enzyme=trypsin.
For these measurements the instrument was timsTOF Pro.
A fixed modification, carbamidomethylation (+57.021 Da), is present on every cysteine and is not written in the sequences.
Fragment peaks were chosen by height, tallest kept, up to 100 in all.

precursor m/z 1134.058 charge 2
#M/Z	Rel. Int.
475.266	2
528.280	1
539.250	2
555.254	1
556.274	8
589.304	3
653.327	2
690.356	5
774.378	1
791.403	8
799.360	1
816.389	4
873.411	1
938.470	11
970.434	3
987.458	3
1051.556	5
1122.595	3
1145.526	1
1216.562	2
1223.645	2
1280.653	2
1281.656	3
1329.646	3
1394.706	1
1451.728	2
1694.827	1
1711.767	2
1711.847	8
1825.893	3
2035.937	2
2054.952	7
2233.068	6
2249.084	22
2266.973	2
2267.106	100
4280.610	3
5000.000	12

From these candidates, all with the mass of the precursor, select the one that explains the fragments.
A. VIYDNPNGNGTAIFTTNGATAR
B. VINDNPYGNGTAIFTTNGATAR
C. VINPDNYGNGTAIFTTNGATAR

Option: B; peptide: VINDNPYGNGTAIFTTNGATAR.

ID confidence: almost certain
Fragment annotation:
- 2267.106: precursor
- 938.470: y9
- 556.274: b5
- 791.403: y8
- 1711.847: y17
- 2054.952: y20
- 690.356: y7
- 1051.556: y10
- 816.389: b7
- 1122.595: y11
- 1329.646: b13
- 987.458: b9
- 589.304: y6
- 1825.893: y18
- 1281.656: y13 13C
- 970.434: b9-NH3
- 1451.728: y15
- 653.327: b6
- 475.266: y5
- 1223.645: y12
- 1280.653: y13
- 539.250: b5-NH3
- 1216.562: b12
- 1145.526: b11
- 799.360: b7-NH3
- 1394.706: y14
- 1694.827: y17-NH3
- 873.411: b8
- 774.378: y8-NH3
- 528.280: a5